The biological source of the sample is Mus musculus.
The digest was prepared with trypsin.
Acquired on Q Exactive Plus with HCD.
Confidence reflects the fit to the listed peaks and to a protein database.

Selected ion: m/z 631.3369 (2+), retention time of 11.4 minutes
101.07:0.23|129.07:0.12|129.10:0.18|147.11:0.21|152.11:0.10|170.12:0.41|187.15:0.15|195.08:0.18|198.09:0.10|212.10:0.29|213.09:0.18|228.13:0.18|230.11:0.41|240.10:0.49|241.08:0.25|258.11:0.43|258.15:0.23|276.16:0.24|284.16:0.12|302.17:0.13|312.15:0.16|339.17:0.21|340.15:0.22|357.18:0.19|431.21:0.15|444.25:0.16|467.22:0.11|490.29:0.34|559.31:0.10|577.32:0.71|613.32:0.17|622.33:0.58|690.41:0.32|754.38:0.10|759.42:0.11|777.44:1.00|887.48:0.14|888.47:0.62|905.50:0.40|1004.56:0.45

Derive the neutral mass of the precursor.
Subtract 1.00728 from the m/z and multiply the result by 2: 1260.659 Da.

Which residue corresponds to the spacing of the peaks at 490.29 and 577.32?
Between the peaks lies a gap of 87.03, matching serine (S), for which the residue mass is 87.03.

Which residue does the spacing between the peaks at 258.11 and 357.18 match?
Difference 99.07, in line with valine (V) (residue mass 99.07).

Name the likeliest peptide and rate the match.
QEVQSLSK(+86.04)EK (probable)

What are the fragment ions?
147.11 y1, 276.16 y2, 490.29 y3, 577.32 y4, 690.41 y5, 777.44 y6, 905.50 y7, 1004.56 y8, 258.11 b2, 357.18 b3, 129.10 y1-H2O, 258.15 y2-H2O, 559.31 y4-H2O, 759.42 y6-H2O, 887.48 y7-H2O, 888.47 y7-NH3, 444.25 y7-H2O^2+, 240.10 b2-H2O, 241.08 b2-NH3, 339.17 b3-H2O, 340.15 b3-NH3, 467.22 b4-H2O, 754.38 b7-H2O, 101.07 a1, 230.11 a2, 622.33 parent-H2O^2+, 228.13 int VQ, 284.16 int SK(+86.04)-H2O, 302.17 int SK(+86.04), 431.21 int SK(+86.04)E

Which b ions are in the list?
b2 and b3.

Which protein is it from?
Dihydropyrimidinase-related protein 3 (Dpysl3, Q62188), residues 150 to 159.